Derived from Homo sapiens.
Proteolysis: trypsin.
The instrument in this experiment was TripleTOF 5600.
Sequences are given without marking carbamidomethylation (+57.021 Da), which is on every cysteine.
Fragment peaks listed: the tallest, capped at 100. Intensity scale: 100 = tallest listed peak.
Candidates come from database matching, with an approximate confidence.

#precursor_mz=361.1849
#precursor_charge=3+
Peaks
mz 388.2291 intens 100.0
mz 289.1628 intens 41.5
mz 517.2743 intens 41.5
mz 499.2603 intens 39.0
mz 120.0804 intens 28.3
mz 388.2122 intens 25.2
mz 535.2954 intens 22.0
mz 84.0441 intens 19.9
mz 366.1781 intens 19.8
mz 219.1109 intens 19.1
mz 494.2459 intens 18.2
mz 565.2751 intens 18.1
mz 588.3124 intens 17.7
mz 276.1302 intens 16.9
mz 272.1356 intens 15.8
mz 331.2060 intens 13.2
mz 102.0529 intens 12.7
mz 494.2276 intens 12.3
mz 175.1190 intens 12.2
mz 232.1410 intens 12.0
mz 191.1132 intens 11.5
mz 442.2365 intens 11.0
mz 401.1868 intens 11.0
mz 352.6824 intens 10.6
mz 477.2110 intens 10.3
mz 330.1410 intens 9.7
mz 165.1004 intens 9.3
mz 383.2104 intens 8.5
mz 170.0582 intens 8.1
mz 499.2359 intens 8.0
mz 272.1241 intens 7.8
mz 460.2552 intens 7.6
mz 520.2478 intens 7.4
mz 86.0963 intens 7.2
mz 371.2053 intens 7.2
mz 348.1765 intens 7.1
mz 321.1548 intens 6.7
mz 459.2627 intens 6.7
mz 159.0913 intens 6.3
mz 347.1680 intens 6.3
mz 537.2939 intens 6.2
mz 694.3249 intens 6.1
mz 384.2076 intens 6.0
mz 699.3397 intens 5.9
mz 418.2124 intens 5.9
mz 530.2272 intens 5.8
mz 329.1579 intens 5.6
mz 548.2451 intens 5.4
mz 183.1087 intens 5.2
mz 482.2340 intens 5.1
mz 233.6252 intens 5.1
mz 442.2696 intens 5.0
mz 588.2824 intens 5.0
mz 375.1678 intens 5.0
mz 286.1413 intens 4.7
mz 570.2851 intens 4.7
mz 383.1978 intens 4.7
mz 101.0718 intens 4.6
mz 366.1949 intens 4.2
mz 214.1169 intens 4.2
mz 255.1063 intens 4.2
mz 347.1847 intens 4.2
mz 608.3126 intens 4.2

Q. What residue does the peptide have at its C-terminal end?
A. Arginine, i.e. R.

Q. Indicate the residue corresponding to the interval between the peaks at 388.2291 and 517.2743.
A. The observed gap, 129.0452, agrees with the residue mass of glutamate (E), 129.0426.

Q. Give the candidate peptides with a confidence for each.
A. FAFQAEVNR
Probability correct: 0.99

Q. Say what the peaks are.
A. 175.1190 y(1) +R, 289.1628 y(2) +N, 388.2291 y(3) +V, 517.2743 y(4) +E, 588.3124 y(5) +A, 219.1109 b(2) +FA, 366.1781 b(3) +F, 494.2459 b(4) +Q, 565.2751 b(5) +A, 694.3249 b(6) +E, 272.1356 y(2)-NH3, 371.2053 y(3)-NH3, 499.2603 y(4)-H2O, 286.1413 y(5)-NH3 2+, 699.3397 y(6)-NH3, 348.1765 b(3)-H2O, 477.2110 b(4)-NH3, 548.2451 b(5)-NH3, 214.1169 int. VN, 418.2124 int. AFQA, 84.0441 imm E-H2O, 101.0718 imm Q, 120.0804 imm F

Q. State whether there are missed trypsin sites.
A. Zero.

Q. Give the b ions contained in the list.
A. b2, b3, b4, b5 and b6.

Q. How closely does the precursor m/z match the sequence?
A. By calculation the m/z is 361.1857, which means an error of -2.2 ppm.